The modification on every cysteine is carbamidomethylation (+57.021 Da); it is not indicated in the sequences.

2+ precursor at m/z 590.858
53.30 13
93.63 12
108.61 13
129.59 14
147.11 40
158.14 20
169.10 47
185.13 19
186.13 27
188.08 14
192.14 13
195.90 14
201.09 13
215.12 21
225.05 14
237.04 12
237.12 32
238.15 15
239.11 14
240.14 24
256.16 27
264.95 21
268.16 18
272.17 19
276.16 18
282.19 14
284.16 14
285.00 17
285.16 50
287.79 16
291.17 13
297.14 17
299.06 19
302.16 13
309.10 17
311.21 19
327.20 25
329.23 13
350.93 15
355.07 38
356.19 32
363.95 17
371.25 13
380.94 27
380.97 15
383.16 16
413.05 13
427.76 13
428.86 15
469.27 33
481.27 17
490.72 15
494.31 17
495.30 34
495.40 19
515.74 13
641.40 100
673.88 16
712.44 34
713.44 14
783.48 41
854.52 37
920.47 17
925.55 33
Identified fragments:
y1: 147.11
b3-H2O: 238.15
b3: 256.16
PAV internal: 268.16
AAAA internal: 285.16
b4: 327.20
y9++: 427.76
b6: 469.27
PAVAR internal: 495.30
y6: 641.40
y7: 712.44
y8: 783.48
y9: 854.52
y10: 925.55
Potential peptides:
  AAIAAAAPAVARK 99%
Modifications: none
Formula: C52H93N17O14
Calculated mass: 1179.7088 Da
Explained intensity: 36%
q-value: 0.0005
Organism: Chlamydomonas reinhardtii
Order taken from the database: A1-I3, P8-R12

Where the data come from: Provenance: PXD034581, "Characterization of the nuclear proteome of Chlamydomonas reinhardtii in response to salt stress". Organism: Chlamydomonas reinhardtii. Sample details: strain: CC-503 cw92 mt+; material: cells; extract: nuclear proteins; medium: TAP medium; time: 24 h. The proteins underwent trypsin digestion. Tandem mass spectra were obtained on maXis.